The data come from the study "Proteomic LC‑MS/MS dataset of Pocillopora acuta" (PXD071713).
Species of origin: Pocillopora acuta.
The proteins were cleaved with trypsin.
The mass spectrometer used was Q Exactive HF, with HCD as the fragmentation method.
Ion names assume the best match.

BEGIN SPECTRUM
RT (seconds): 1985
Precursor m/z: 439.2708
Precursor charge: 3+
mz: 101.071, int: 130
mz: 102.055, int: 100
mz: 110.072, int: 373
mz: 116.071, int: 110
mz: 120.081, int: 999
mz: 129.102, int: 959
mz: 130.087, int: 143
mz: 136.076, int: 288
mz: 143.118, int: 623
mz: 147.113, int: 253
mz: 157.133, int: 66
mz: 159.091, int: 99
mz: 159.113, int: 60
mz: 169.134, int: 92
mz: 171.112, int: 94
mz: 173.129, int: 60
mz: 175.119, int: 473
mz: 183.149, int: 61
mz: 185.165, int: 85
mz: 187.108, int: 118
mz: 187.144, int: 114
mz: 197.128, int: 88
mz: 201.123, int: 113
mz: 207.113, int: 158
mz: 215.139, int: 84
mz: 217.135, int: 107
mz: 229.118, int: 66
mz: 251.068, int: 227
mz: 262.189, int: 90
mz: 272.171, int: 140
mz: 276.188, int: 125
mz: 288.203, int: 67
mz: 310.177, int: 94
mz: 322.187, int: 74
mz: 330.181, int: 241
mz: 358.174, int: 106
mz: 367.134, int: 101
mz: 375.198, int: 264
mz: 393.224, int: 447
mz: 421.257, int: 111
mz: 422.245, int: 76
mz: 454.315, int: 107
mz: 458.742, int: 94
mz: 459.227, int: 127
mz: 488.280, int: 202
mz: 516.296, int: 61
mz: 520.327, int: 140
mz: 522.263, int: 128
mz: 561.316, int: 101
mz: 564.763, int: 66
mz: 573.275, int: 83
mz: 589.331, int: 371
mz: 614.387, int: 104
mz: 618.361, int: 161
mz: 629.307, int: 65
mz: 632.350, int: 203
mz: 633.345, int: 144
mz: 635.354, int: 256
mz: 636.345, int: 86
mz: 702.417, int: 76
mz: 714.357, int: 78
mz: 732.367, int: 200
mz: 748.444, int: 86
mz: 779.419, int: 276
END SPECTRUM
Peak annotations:
175.12,y1 +R
375.20,y3 +AE
488.28,y4 +L
589.33,y5 +T
702.42,y6 +L
614.39,b6
358.17,y3-NH3
102.06,E immonium
Best hit: SKVVSILTLAER (confidence 90%)
Calculated monoisotopic mass: 1314.7871 Da | Precursor error: +2.6 ppm | Matched intensity: 15% | Measured neutral mass: 1314.791 Da | Order not shown by the fragments: S1-I6, A10-E11